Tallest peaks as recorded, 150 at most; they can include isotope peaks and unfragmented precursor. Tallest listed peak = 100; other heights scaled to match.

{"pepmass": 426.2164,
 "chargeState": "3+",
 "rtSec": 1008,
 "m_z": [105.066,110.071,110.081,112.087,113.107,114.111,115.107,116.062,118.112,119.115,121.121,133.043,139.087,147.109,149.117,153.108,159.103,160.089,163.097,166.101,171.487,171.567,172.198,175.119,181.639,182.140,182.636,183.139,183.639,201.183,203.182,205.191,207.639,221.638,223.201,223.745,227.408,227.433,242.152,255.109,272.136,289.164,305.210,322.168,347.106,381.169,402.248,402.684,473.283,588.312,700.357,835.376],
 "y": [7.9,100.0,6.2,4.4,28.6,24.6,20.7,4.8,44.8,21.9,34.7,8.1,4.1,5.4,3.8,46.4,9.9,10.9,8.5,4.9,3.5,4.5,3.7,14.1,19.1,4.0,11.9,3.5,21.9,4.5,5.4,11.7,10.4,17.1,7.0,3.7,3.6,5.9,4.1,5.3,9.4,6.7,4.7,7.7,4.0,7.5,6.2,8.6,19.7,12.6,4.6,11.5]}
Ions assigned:
ion	m/z
y1 +R	175.119
y2 +N	289.164
y3 +L	402.248
y4 +A	473.283
y5 +D	588.312
y7 +SC(cam)	835.376
b1^2 +(itraq8)-H	221.638
b4^2 +SC(cam)D	402.684
y2-NH3	272.136
internal C(cam)DA	347.106
imm H	110.071
imm R-NH3	112.087
imm C(cam)	133.043
tag reporter	113.107
tag reporter	114.111
tag reporter	115.107
tag reporter	118.112
tag reporter	119.115
tag reporter	121.121
Sequence: (itraq8)-HSC(cam)DALNR
Confidence: near certain
Mods: an iTRAQ 8-plex tag on the N-terminus and carbamidomethylation on C3
Monoisotopic mass: 1275.6297 Da
Precursor mass error: -1.8 ppm
Measured neutral mass: 1275.627 Da

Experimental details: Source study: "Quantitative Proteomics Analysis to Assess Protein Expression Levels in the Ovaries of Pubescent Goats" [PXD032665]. Biological source: Capra hircus. The sample: strain: Anhui white goat; material: ovary; itraq mix: prepubertal and pubertal ovaries. Protease used: trypsin. Acquired on Q Exactive HF.